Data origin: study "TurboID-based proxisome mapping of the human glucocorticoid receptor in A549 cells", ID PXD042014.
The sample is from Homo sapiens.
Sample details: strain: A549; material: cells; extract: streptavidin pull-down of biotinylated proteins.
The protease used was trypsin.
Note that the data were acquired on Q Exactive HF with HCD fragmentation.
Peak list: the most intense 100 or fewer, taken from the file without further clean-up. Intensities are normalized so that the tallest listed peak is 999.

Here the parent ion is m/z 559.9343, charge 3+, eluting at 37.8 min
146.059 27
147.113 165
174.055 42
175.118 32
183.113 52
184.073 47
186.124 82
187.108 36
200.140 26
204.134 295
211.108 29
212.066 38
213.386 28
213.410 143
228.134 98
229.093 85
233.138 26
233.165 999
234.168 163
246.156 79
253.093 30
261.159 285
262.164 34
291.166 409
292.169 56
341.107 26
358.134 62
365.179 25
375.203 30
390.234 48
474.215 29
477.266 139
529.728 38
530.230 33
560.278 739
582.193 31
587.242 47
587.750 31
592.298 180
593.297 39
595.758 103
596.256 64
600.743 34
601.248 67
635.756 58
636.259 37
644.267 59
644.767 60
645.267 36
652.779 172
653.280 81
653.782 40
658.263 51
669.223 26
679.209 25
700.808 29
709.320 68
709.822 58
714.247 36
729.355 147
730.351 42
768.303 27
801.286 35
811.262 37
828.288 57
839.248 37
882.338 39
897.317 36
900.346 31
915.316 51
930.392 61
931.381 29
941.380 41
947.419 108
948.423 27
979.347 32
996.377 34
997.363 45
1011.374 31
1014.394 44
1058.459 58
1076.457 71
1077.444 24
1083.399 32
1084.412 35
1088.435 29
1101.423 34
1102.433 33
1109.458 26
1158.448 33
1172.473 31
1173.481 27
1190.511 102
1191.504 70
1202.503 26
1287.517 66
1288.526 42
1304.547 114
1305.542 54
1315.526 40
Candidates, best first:
- IFINNEW(+31.99)HDSVSGK (probable, 90%)
Modified residues: dioxidation on W7 | Molecular formula: C74H108N20O25 | Calculated monoisotopic mass: 1676.7794 Da | Error: +1.0 ppm | Explained intensity: 65% | Bond coverage: 12 of 13 | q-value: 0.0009 | Protein match: Aldehyde dehydrogenase 1A1 (ALDH1A1, P00352) | Order taken from the database: I1-F2
Annotation: 147.113 -> y1, 204.134 -> y2, 291.166 -> y3, 390.234 -> y4, 477.266 -> y5, 592.298 -> y6, 729.355 -> y7, 365.179 -> y7^2+, 947.419 -> y8, 474.215 -> y8^2+, 1076.457 -> y9, 1190.511 -> y10, 595.758 -> y10^2+, 1304.547 -> y11, 652.779 -> y11^2+, 709.320 -> y12^2+, 261.159 -> b2, 186.124 -> y2-H2O, 187.108 -> y2-NH3, 930.392 -> y8-NH3, 1058.459 -> y9-H2O, 529.728 -> y9-H2O^2+, 587.242 -> y10-NH3^2+, 1287.517 -> y11-NH3, 644.267 -> y11-NH3^2+, 700.808 -> y12-NH3^2+, 233.165 -> a2, 200.140 -> internal IN-CO, 228.134 -> internal IN, 229.093 -> internal NN, 253.093 -> internal HD, 358.134 -> internal NNE, 375.203 -> internal FIN, 234.168 -> a2 M+1, 262.164 -> b2 M+1, 292.169 -> y3 M+1, 530.230 -> y9-H2O^2+ M+1, 593.297 -> y6 M+1, 596.256 -> y10^2+ M+1, 644.767 -> y11-NH3^2+ M+1, 645.267 -> y11-NH3^2+ M+2, 653.280 -> y11^2+ M+1, 653.782 -> y11^2+ M+2, 709.822 -> y12^2+ M+1, 948.423 -> y8 M+1, 1191.504 -> y10 M+1, 1288.526 -> y11-NH3 M+1, 1305.542 -> y11 M+1